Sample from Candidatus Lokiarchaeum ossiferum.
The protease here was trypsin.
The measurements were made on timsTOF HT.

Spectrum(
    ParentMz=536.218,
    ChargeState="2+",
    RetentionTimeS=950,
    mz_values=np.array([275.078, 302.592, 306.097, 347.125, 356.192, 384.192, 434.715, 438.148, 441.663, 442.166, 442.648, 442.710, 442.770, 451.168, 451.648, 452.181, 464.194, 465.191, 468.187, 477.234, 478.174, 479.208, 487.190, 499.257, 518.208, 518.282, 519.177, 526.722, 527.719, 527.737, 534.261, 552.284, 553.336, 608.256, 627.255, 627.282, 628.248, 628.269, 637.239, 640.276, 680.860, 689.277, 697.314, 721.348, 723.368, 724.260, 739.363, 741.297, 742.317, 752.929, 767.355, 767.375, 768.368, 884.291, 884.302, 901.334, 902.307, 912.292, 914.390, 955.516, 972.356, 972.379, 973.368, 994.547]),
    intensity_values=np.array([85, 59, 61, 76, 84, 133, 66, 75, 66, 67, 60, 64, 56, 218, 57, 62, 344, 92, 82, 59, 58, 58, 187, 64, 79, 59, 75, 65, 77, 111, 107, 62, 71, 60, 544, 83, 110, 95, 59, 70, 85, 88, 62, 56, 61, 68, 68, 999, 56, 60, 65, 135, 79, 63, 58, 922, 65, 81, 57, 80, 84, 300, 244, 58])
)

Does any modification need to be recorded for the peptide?
Yes, as follows: carbamidomethylation on C3 and carbamidomethylation on C6.

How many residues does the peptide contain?
8 amino acid residues.

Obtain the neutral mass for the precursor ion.
Neutral mass: 1070.421 Da; formula: (m/z − 1.00728) × 2.

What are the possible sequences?
  VAC(+57.02)NYC(+57.02)ER (prob. 0.99)

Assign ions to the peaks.
y6-H2O 2+ at 442.166 | y6-NH3 2+ at 442.648 | y6 2+ at 451.168 | y3 at 464.194 | y7-NH3 2+ at 478.174 | b5 at 608.256 | y4 at 627.255 | y5-NH3 at 724.260 | y5 at 741.297 | y6-NH3 at 884.302 | y6 at 901.334 | y7 at 972.356

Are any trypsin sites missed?
Missed sites: 0.

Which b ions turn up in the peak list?
b5.